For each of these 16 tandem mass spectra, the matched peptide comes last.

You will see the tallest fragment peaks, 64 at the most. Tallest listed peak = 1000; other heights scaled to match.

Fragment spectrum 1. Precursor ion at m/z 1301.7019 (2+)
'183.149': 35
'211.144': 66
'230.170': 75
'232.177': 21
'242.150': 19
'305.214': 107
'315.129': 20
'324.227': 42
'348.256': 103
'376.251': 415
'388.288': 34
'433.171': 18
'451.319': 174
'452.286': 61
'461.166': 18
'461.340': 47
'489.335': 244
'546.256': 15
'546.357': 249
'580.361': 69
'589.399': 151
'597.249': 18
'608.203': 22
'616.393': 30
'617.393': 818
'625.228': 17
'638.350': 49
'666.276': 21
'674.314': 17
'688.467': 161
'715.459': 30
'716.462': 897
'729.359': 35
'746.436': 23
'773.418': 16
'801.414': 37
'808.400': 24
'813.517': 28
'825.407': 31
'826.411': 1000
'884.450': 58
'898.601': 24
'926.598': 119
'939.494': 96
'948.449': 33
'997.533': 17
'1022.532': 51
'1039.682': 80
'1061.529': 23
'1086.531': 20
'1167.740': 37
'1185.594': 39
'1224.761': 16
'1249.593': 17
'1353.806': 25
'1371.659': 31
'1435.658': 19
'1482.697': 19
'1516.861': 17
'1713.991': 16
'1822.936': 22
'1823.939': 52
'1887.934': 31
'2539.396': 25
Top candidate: [+304.2071]-AIGAVPLIQGEYM[+15.9949]IPC[+45.9877]EK[+304.2071]
Assignment confidence: 90%
Marked peaks:
451.319 y1
580.361 y2
729.359 y3
826.411 y4
939.494 y5
1086.531 y6
1249.593 y7
1435.658 y9
376.251 b1
489.335 b2
546.357 b3
617.393 b4
716.462 b5
813.517 b6
926.598 b7
1039.682 b8
1167.740 b9
1224.761 b10
1353.806 b11
1516.861 b12
808.400 y4-18
1022.532 y6-64
1185.594 y7-64
1371.659 y9-64
1822.936 y13-64
348.256 a1
461.340 a2
589.399 a4
688.467 a5
898.601 a7
183.149 internal PL-28
211.144 internal PL
242.150 internal IQ
315.129 internal QGE
324.227 internal PLI
452.286 internal PLIQ
638.350 internal PLIQGE
305.214 cleaved tag

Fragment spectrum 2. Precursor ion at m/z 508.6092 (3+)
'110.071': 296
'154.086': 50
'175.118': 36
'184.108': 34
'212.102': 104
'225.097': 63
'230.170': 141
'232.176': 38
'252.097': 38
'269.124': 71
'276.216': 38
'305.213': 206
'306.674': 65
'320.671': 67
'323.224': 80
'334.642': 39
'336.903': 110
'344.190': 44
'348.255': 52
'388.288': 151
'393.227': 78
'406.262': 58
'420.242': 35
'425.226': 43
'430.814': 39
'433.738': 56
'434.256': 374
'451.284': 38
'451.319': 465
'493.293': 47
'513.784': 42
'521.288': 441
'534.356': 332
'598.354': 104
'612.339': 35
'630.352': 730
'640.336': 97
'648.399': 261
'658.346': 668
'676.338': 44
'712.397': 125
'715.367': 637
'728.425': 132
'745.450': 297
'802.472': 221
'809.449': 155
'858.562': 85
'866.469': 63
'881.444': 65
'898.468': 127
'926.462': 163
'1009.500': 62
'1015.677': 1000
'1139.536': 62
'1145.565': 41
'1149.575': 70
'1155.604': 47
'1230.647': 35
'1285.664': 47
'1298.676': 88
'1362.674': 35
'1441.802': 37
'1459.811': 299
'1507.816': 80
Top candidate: [TMTpro]-ESHGPNM[Oxidation]K[TMTpro]
Assignment confidence: 99%
Matched intensity: 66%
Order not shown by the fragments: none
Marked peaks:
451.319 y1
598.354 y2
712.397 y3
809.449 y4
866.469 y5
433.738 y5^2+
434.256 b1
521.288 b2
658.346 b3
715.367 b4
926.462 b6
534.356 y2-64
648.399 y3-64
745.450 y4-64
802.472 y5-64
425.226 y5-17^2+
640.336 b3-18
320.671 b3-18^2+
1009.500 b7-64
406.262 a1
493.293 a2
630.352 a3
898.468 a6
184.108 internal PN-28
212.102 internal PN
225.097 internal SH
269.124 internal GPN
110.071 imm. H
305.213 cleaved tag

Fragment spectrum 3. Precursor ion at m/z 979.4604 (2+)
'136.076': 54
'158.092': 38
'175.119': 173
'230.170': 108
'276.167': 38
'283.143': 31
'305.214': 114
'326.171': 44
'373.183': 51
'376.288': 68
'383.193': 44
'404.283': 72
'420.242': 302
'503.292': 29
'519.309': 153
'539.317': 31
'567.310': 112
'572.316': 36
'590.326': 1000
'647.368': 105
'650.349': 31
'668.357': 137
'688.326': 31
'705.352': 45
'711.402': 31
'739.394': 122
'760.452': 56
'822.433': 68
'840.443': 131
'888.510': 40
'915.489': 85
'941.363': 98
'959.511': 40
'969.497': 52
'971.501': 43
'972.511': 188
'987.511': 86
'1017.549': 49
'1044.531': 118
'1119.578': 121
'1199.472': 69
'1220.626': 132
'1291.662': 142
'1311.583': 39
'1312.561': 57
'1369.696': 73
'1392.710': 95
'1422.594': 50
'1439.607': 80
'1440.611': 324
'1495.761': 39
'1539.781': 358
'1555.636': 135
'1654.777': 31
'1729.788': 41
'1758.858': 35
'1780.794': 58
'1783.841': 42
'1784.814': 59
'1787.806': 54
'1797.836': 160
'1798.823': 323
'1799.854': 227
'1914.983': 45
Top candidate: [+304.2071]-VDQLQEGC[+45.9877]SYYFR
Assignment confidence: 90%
Marked peaks:
175.119 y1
941.363 y7
1439.607 y11
404.283 b1
519.309 b2
647.368 b3
760.452 b4
888.510 b5
1017.549 b6
158.092 y1-17
376.288 a1
136.076 imm. Y
305.214 cleaved tag

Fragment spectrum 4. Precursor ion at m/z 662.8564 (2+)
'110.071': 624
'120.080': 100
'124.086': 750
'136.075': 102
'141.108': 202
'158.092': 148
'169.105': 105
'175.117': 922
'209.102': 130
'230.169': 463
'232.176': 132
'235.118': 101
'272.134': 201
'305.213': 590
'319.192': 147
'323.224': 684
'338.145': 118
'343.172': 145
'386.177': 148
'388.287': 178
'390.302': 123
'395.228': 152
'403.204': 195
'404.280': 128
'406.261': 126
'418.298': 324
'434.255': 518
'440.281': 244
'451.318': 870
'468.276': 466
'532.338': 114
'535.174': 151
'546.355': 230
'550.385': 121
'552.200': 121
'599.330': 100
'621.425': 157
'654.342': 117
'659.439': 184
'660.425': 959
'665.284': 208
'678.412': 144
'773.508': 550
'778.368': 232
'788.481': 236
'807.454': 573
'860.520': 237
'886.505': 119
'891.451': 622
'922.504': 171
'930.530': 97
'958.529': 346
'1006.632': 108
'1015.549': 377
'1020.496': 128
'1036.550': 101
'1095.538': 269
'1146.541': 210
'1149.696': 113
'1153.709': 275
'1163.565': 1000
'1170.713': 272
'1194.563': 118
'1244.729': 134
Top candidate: [+304.2071]-ELLLC[+45.9877]NNR
Assignment confidence: 90%
Marked peaks:
175.117 y1
403.204 y3
552.200 y4
665.284 y5
778.368 y6
891.451 y7
434.255 b1
660.425 b3
773.508 b4
922.504 b5
1036.550 b6
158.092 y1-17
272.134 y2-17
386.177 y3-17
535.174 y4-17
406.261 a1
654.342 p-17^2+
305.213 cleaved tag

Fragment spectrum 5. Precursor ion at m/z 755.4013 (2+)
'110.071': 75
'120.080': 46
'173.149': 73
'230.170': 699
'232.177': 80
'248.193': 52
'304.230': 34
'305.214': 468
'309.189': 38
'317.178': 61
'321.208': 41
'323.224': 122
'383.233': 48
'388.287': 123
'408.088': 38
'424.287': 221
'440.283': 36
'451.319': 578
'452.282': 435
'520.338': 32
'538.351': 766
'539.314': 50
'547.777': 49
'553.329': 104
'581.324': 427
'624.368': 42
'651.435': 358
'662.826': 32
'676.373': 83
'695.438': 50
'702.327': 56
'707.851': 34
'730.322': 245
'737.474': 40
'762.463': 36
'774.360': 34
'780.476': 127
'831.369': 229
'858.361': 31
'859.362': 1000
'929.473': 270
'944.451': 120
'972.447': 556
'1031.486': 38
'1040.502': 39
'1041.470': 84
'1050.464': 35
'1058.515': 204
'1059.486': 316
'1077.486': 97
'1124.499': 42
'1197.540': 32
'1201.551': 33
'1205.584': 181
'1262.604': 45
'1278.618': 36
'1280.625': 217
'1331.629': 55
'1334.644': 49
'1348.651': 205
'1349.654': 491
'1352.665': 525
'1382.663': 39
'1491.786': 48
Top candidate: [+304.2071]-FEC[+45.9877]EISK[+304.2071]
Assignment confidence: 90%
Marked peaks:
451.319 y1
538.351 y2
651.435 y3
780.476 y4
929.473 y5
1058.515 y6
452.282 b1
581.324 b2
730.322 b3
859.362 b4
972.447 b5
1059.486 b6
520.338 y2-18
762.463 y4-18
1040.502 y6-18
1041.470 b6-18
424.287 a1
553.329 a2
702.327 a3
831.369 a4
944.451 a5
1031.486 a6
408.088 internal EC[+45.9877]E
120.080 imm. F
305.214 cleaved tag

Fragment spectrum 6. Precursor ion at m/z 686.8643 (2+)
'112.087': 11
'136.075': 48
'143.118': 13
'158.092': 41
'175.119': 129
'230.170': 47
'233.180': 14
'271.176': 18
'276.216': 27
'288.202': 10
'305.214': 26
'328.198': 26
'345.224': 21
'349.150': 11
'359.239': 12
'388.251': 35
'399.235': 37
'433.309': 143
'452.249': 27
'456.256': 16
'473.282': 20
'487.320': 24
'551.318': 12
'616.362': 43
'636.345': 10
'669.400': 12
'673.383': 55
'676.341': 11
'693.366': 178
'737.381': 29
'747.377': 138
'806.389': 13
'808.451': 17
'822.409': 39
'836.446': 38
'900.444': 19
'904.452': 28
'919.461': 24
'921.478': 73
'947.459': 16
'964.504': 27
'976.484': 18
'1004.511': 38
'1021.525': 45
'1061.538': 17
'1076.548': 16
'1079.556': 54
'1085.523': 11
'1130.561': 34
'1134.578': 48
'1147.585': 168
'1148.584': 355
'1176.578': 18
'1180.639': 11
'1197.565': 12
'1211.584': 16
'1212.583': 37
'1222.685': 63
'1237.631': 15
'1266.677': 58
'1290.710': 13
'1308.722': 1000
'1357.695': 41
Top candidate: [TMTpro]-M[Oxidation]VEGYQGLR
Assignment confidence: 99%
Matched intensity: 29%
Order not shown by the fragments: none
Marked peaks:
175.119 y1
288.202 y2
345.224 y3
473.282 y4
636.345 y5
693.366 y6
822.409 y7
921.478 y8
452.249 b1
551.318 b2
737.381 b4
900.444 b5
1085.523 b7
158.092 y1-17
271.176 y2-17
328.198 y3-17
456.256 y4-17
676.341 y6-17
904.452 y8-17
487.320 b2-64
616.362 b3-64
673.383 b4-64
836.446 b5-64
964.504 b6-64
1021.525 b7-64
349.150 internal GYQ
112.087 imm. R-17
136.075 imm. Y
305.214 cleaved tag

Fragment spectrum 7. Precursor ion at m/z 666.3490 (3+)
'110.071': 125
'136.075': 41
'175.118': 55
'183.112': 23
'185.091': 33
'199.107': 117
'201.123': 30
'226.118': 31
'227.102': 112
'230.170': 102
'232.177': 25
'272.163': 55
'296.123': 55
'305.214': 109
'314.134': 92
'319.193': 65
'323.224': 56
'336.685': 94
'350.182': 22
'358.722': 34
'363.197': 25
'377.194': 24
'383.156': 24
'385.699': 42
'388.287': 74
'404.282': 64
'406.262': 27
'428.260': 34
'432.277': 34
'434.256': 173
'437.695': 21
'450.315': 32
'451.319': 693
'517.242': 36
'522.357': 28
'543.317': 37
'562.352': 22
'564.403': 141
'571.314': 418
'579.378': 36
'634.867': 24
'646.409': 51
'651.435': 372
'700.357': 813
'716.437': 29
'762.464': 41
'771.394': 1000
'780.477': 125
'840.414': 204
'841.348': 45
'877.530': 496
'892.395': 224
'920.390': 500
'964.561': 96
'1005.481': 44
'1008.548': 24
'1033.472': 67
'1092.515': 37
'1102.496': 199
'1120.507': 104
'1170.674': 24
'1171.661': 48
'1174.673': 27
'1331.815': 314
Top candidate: [+304.2071]-EHEAC[+45.9877]LSPESIK[+304.2071]
Assignment confidence: 90%
Marked peaks:
451.319 y1
564.403 y2
651.435 y3
780.477 y4
877.530 y5
964.561 y6
434.256 b1
571.314 b2
700.357 b3
771.394 b4
920.390 b5
1033.472 b6
517.242 b6^2+
1120.507 b7
762.464 y4-18
377.194 b4-18^2+
1102.496 b7-18
406.262 a1
543.317 a2
892.395 a5
1005.481 a6
1092.515 a7
183.112 internal LS-18
185.091 internal SP
199.107 internal PE-28
201.123 internal LS
227.102 internal PE
296.123 internal SPE-18
314.134 internal SPE
110.071 imm. H
305.214 cleaved tag

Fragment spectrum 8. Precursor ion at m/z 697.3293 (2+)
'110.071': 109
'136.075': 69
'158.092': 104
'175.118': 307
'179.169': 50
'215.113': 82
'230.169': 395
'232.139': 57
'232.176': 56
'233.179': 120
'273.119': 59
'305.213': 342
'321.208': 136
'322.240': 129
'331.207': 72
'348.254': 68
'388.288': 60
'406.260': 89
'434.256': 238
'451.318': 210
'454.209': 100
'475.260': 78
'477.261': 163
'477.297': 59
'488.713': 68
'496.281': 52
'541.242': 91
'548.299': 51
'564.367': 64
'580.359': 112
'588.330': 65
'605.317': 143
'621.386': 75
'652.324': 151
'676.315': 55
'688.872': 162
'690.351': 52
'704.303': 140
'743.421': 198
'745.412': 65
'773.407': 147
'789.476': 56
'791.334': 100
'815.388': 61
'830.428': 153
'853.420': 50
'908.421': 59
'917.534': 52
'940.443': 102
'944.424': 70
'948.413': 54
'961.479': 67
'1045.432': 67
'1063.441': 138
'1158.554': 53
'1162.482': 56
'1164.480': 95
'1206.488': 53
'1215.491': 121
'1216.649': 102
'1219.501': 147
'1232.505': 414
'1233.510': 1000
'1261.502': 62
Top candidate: [+304.2071]-C[+45.9877]SYSQGSVGR
Assignment confidence: 90%
Marked peaks:
175.118 y1
232.139 y2
331.207 y3
475.260 y5
690.351 y7
940.443 y9
454.209 b1
541.242 b2
704.303 b3
791.334 b4
1063.441 b7
158.092 y1-17
215.113 y2-17
1045.432 b7-18
273.119 internal SQG
136.075 imm. Y
305.213 cleaved tag

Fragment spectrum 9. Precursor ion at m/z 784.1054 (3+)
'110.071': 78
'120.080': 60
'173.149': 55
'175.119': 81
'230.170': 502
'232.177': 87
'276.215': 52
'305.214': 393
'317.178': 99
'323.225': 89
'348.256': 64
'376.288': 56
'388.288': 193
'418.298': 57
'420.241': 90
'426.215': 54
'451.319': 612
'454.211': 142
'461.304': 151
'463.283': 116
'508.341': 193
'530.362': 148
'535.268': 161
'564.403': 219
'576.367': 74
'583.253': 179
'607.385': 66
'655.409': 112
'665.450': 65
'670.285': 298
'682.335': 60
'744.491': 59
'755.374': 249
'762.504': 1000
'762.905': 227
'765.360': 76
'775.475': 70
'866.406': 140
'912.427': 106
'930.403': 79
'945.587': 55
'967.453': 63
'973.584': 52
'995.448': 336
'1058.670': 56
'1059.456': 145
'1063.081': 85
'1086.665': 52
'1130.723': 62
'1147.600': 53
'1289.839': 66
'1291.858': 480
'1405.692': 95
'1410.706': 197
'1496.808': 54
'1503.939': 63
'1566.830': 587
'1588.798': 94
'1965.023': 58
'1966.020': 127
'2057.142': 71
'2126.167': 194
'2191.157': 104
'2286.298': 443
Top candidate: [+304.2071]-C[+45.9877]ESIM[+15.9949]EPK[+304.2071]PTLK[+304.2071]
Assignment confidence: 90%
Marked peaks:
451.319 y1
564.403 y2
665.450 y3
762.504 y4
1291.858 y6
454.211 b1
583.253 b2
670.285 b3
930.403 b5
1059.456 b6
1588.798 b8
744.491 y4-18
1503.939 y8-64
765.360 b4-18
866.406 b5-64
995.448 b6-64
426.215 a1
305.214 cleaved tag

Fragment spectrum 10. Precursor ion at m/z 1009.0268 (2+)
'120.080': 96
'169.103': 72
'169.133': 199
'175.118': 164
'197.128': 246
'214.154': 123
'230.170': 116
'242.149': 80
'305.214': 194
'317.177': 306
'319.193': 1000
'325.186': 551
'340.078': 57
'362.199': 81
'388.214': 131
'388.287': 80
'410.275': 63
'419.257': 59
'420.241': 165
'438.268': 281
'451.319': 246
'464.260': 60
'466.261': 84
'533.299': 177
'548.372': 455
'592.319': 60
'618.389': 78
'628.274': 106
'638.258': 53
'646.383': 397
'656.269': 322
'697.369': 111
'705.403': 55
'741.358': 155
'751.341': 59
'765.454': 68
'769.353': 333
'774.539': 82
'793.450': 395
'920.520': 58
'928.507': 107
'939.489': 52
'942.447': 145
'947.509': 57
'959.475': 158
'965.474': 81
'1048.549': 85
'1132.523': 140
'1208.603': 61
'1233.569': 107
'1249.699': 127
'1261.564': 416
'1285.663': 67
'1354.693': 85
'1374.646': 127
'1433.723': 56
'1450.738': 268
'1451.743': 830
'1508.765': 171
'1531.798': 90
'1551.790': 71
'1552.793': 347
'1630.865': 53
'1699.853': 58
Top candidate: [+304.2071]-DC[+45.9877]SIPVIELC[+45.9877]PK[+304.2071]
Assignment confidence: 90%
Marked peaks:
451.319 y1
548.372 y2
697.369 y3
939.489 y5
420.241 b1
656.269 b3
769.353 b4
965.474 b6
638.258 b3-18
751.341 b4-18
628.274 a3
741.358 a4
305.214 cleaved tag

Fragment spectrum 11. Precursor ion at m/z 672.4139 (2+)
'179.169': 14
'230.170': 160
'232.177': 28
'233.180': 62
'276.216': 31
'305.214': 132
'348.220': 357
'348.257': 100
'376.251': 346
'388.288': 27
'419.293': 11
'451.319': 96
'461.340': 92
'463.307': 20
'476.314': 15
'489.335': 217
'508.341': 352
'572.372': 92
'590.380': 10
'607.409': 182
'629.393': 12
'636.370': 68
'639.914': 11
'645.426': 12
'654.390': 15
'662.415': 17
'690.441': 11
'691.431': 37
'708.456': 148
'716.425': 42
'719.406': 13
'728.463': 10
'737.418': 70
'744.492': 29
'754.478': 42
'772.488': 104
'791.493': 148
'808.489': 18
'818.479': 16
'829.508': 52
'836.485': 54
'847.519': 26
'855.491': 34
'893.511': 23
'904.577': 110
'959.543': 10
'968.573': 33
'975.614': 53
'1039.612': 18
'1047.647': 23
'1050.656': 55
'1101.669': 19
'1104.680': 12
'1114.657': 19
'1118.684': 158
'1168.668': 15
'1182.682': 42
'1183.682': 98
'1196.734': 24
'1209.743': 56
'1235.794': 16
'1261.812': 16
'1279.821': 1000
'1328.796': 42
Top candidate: [TMTpro]-ALM[Oxidation]TVGK[TMTpro]
Assignment confidence: 99%
Matched intensity: 49%
Order not shown by the fragments: none
Marked peaks:
451.319 y1
508.341 y2
607.409 y3
708.456 y4
855.491 y5
968.573 y6
376.251 b1
489.335 b2
636.370 b3
737.418 b4
836.485 b5
893.511 b6
590.380 y3-17
690.441 y4-18
691.431 y4-17
791.493 y5-64
904.577 y6-64
572.372 b3-64
719.406 b4-18
772.488 b5-64
818.479 b5-18
829.508 b6-64
348.257 a1
461.340 a2
808.489 a5
305.214 cleaved tag

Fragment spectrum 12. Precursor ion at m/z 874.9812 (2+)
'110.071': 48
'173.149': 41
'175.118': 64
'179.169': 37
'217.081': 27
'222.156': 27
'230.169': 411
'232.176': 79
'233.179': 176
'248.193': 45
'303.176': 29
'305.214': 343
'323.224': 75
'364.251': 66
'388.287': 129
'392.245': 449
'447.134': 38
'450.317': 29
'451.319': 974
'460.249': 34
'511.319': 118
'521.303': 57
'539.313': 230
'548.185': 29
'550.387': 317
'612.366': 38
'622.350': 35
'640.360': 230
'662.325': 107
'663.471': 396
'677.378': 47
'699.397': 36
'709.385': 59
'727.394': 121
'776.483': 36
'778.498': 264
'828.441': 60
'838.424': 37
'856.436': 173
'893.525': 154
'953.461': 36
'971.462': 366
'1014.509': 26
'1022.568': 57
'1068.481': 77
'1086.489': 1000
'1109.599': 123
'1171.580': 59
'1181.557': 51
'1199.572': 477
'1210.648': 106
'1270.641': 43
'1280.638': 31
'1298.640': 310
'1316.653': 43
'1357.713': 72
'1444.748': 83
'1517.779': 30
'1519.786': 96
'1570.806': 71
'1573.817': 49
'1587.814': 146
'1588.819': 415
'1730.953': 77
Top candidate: [TMTpro]-SFTSEDDLVK[TMTpro]
Assignment confidence: 99%
Matched intensity: 74%
Order not shown by the fragments: none
Marked peaks:
451.319 y1
550.387 y2
663.471 y3
778.498 y4
893.525 y5
1022.568 y6
1109.599 y7
1210.648 y8
1357.713 y9
392.245 b1
539.313 b2
640.360 b3
727.394 b4
856.436 b5
971.462 b6
1086.489 b7
1199.572 b8
1298.640 b9
521.303 b2-18
622.350 b3-18
709.385 b4-18
838.424 b5-18
1068.481 b7-18
1181.557 b8-18
1280.638 b9-18
364.251 a1
511.319 a2
612.366 a3
699.397 a4
828.441 a5
1171.580 a8
1270.641 a9
217.081 internal SE
447.134 internal SEDD
305.214 cleaved tag

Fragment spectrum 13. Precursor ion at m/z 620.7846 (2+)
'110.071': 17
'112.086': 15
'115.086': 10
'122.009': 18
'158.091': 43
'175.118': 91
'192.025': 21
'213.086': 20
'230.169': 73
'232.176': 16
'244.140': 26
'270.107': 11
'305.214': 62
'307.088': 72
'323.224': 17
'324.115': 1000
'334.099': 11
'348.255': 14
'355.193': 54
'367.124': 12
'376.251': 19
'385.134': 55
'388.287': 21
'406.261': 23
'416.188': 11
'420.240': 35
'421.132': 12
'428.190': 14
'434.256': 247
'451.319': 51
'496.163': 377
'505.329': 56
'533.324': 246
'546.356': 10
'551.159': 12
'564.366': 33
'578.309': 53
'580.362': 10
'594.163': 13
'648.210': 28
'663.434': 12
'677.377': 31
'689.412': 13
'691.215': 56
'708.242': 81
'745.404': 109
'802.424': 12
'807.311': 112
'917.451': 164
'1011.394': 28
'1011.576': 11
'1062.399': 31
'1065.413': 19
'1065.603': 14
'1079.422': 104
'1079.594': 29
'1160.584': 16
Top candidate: [+304.2071]-EVPDGDC[+45.9877]R
Assignment confidence: 90%
Marked peaks:
175.118 y1
324.115 y2
496.163 y4
708.242 y6
807.311 y7
434.256 b1
533.324 b2
745.404 b4
802.424 b5
917.451 b6
158.091 y1-17
307.088 y2-17
421.132 y3-18
594.163 y5-17
691.215 y6-17
406.261 a1
505.329 a2
213.086 internal PD
270.107 internal PDG
385.134 internal PDGD
112.086 imm. R-17
305.214 cleaved tag

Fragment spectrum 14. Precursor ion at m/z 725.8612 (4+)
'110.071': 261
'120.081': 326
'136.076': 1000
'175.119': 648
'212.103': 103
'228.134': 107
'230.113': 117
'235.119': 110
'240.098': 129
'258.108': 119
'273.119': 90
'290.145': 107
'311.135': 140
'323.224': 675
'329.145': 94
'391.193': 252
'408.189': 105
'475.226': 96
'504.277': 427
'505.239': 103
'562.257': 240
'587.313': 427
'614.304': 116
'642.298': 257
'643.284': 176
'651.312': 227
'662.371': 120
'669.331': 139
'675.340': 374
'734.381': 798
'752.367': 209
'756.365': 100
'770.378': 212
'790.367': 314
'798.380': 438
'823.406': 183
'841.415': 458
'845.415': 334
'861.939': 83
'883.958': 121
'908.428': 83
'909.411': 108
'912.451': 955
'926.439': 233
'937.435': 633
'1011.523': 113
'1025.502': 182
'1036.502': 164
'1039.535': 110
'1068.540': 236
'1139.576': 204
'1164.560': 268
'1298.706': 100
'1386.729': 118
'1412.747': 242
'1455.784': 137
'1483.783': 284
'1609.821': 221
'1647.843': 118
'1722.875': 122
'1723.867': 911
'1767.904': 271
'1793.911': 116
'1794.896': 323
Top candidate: [TMTpro]-QEAPPHIFSISDNAYQFM[Oxidation]LTDR
Assignment confidence: 90%
Matched intensity: 45%
Order not shown by the fragments: Q1-Y15
Marked peaks:
175.119 y1
290.145 y2
391.193 y3
504.277 y4
651.312 y5
798.380 y6
926.439 y7
273.119 y2-17
587.313 y5-64
734.381 y6-64
908.428 y7-18
909.411 y7-17
1025.502 y8-64
1609.821 b12-17
1722.875 b13-18
1723.867 b13-17
861.939 b13-18^2+
1793.911 b14-18
1794.896 b14-17
110.071 imm. H
120.081 imm. F
136.076 imm. Y

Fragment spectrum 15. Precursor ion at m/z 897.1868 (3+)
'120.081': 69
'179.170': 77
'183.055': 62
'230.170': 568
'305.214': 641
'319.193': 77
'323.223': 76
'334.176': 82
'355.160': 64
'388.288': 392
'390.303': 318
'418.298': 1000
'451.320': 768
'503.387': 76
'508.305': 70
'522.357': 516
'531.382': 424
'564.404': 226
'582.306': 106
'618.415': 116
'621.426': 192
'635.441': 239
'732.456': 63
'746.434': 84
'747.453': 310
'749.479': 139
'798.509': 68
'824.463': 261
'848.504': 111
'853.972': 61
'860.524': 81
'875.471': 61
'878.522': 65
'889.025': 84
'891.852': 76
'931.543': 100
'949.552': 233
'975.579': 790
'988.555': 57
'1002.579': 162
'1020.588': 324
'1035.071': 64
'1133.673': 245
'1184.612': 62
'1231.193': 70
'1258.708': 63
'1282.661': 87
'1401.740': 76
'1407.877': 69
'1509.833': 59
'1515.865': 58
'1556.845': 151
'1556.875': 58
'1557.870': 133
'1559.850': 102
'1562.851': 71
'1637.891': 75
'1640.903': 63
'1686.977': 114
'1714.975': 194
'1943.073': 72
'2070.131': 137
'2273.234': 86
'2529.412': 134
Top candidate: [+304.2071]-LISETTAIC[+45.9877]K[+304.2071]PEQVAK[+304.2071]
Assignment confidence: 90%
Marked peaks:
451.320 y1
522.357 y2
621.426 y3
749.479 y4
878.522 y5
975.579 y6
1407.877 y7
1556.875 y8
1943.073 y12
418.298 b1
531.382 b2
618.415 b3
747.453 b4
848.504 b5
949.552 b6
1020.588 b7
1133.673 b8
1282.661 b9
1714.975 b10
1035.071 b13^2+
732.456 y4-17
860.524 y5-18
931.543 b6-18
1002.579 b7-18
390.303 a1
503.387 a2
1686.977 a10
355.160 internal PEQ
582.306 internal C[+45.9877]K[+304.2071]
305.214 cleaved tag

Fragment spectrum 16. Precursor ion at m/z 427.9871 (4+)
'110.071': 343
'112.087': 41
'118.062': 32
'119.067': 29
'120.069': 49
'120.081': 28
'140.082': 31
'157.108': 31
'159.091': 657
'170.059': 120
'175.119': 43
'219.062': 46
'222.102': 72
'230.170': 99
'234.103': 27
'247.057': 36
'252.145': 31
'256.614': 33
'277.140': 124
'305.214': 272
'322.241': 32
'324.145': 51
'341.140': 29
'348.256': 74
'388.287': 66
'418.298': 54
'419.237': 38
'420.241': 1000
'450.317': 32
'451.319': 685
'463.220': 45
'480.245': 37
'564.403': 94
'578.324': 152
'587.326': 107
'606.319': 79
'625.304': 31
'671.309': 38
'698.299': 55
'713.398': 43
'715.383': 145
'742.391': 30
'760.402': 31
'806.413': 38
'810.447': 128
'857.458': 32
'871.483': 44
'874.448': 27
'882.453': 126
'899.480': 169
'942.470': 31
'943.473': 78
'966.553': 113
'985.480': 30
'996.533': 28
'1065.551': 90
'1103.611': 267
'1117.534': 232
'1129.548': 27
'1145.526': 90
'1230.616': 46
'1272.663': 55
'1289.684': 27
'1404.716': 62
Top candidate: [+304.2071]-DWHRPC[+45.9877]LK[+304.2071]
Assignment confidence: 90%
Marked peaks:
451.319 y1
564.403 y2
713.398 y3
810.447 y4
966.553 y5
1103.611 y6
1289.684 y7
420.241 b1
606.319 b2
899.480 b4
996.533 b5
1145.526 b6
1272.663 y7-17
882.453 b4-17
578.324 a2
715.383 a3
871.483 a4
1117.534 a6
219.062 internal PC[+45.9877]-28
247.057 internal PC[+45.9877]
324.145 internal WH
480.245 internal WHR
110.071 imm. H
112.087 imm. R-17
159.091 imm. W
305.214 cleaved tag

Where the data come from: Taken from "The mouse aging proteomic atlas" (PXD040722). The material is from Mus musculus. Proteins were proteolysed with trypsin. Measured on Orbitrap Fusion Lumos.